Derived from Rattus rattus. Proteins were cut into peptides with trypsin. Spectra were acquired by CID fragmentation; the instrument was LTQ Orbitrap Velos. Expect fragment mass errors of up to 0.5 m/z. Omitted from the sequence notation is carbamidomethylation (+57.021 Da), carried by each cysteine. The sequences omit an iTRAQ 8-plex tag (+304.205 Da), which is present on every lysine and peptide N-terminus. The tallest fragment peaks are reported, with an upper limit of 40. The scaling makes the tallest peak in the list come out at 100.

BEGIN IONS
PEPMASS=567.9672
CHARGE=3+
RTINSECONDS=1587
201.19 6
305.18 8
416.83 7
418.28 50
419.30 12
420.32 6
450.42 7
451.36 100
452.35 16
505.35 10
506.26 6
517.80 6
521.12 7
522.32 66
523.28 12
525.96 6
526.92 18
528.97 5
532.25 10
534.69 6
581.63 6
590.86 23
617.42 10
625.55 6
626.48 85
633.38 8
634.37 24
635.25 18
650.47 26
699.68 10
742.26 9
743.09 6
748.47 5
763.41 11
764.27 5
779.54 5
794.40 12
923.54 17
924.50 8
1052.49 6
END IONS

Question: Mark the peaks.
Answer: 451.36 is y1 +K; 522.32 is y2 +A; 650.47 is y3 +Q; 779.54 is y4 +E; 534.69 is y6²⁺ +CE; 418.28 is b1 +L; 505.35 is b2 +S; 634.37 is b3 +E; 794.40 is b4 +C; 923.54 is b5 +E; 1052.49 is b6 +E; 526.92 is b6²⁺; 626.48 is b8²⁺ +QA; 633.38 is y3-NH3; 525.96 is y6-H2O²⁺; 517.80 is b6-H2O²⁺; 617.42 is b8-H2O²⁺; 419.30 is b1 13C; 452.35 is y1 13C; 523.28 is y2 13C; 924.50 is b5 13C

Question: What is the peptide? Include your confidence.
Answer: LSECEEQAK, 0.99

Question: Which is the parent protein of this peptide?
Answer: Staphylococcal nuclease domain-containing protein 1 (Snd1, Q66X93, Rattus norvegicus), residues 148 to 156.

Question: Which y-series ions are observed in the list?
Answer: y1, y2, y3, y4 and y6.